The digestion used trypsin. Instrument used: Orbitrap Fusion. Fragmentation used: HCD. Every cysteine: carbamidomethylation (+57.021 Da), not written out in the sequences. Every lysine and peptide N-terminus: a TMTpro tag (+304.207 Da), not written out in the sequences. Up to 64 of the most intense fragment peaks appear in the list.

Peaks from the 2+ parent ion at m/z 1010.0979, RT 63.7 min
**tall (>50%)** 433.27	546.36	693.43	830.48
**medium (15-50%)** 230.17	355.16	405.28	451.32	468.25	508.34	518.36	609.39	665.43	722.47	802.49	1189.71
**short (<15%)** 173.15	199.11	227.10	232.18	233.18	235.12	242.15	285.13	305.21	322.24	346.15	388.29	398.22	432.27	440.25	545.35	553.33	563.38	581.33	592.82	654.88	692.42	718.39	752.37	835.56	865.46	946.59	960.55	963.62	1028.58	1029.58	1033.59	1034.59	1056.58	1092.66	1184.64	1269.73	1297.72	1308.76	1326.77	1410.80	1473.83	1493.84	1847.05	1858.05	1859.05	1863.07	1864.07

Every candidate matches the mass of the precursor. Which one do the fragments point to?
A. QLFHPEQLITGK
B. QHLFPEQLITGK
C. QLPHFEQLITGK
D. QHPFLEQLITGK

A, that is, QLFHPEQLITGK.

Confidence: confident, 99%
Assignments:
- 199.11: int PE-CO
- 227.10: int PE
- 235.12: int HP
- 242.15: int QL
- 285.13: int FH
- 305.21: tag ion
- 355.16: int PEQ
- 398.22: int LFH
- 405.28: a1
- 433.27: b1
- 451.32: y1
- 468.25: int PEQL
- 508.34: y2
- 518.36: a2
- 546.36: b2
- 581.33: int PEQLI
- 592.82: b7^2+
- 609.39: y3
- 654.88: y9-H2O^2+
- 665.43: a3
- 693.43: b3
- 722.47: y4
- 802.49: a4
- 830.48: b4
- 835.56: y5
- 946.59: y6-NH3
- 963.62: y6
- 1028.58: a6
- 1029.58: a6 isotope
- 1056.58: b6
- 1092.66: y7
- 1184.64: b7
- 1189.71: y8
- 1269.73: a8
- 1297.72: b8
- 1308.76: y9-H2O
- 1326.77: y9
- 1410.80: b9
- 1473.83: y10
- 1493.84: b10-H2O